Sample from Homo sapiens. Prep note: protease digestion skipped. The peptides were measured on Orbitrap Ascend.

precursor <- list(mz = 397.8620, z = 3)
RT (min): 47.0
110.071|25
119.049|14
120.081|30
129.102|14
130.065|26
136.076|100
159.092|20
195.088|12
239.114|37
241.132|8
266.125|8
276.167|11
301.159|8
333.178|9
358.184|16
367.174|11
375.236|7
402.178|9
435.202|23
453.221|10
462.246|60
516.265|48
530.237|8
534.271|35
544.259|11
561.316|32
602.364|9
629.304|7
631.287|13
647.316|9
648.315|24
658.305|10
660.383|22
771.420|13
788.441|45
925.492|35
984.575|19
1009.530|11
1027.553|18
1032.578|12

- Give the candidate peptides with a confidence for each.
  {"SRNWNVREM": "99%"}

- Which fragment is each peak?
  159.092 immonium W, 358.184 b3, 435.202 y3, 516.265 y4-H2O, 534.271 y4, 544.259 b4, 631.287 y5-NH3, 648.315 y5, 658.305 b5
Likely co-fragmented peptide: YTHQVVTRW, 3+, precursor 397.21. Ions: 402.178 b3, 462.246 y3, 530.237 b4, 561.316 y4, 629.304 b5, 660.383 y5, 788.441 y6